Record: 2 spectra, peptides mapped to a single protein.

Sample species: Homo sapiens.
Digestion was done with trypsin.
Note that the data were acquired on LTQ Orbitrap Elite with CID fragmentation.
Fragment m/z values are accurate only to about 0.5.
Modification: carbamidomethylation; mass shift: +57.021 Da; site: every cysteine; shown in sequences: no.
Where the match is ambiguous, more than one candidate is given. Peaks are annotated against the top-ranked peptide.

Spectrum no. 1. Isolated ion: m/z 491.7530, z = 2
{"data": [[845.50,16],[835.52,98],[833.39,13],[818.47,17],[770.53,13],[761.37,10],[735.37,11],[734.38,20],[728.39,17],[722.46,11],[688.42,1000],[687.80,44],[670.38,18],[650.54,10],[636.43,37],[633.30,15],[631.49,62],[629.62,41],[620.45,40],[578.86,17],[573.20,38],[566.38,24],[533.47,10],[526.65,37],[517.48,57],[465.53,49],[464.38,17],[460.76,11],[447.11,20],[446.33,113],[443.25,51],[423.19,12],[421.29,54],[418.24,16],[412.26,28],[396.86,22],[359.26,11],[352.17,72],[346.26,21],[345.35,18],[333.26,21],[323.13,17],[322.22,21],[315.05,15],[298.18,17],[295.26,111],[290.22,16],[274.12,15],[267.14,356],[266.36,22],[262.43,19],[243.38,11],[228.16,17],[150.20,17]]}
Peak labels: a2 267.14 | b2 295.26 | y3 333.26 | b3 352.17 | y4 446.33 | y5 517.48 | y6 631.49 | y7 688.42 | y8 835.52
Putative IDs: {"FFGNAIEGK": 0.99}

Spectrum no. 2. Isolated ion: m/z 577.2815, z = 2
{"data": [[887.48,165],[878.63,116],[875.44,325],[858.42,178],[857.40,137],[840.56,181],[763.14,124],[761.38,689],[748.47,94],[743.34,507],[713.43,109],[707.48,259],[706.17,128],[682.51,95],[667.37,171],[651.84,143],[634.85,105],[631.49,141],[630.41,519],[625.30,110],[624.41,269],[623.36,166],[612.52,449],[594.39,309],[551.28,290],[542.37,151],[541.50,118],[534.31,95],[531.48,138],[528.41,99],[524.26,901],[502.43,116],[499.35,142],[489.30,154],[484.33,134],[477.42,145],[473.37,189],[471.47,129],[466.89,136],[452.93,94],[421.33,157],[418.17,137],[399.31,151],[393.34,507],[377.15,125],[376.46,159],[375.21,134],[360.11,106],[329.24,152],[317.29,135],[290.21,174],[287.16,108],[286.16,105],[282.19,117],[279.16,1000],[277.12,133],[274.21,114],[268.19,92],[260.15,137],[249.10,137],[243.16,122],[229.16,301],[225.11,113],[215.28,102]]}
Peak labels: b2-NH3 225.11 | y2 279.16 | b3 329.24 | y3-H2O 375.21 | y3 393.34 | y4 524.26 | y5 623.36 | b6 630.41 | b6 iso1 631.49 | b7-H2O 743.34 | b7 761.38 | b8-NH3 858.42 | b8 875.44
Putative IDs: {"LQSTTVMNPY": 0.99}

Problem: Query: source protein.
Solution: Apolipoprotein B-100 (APOB, P04114).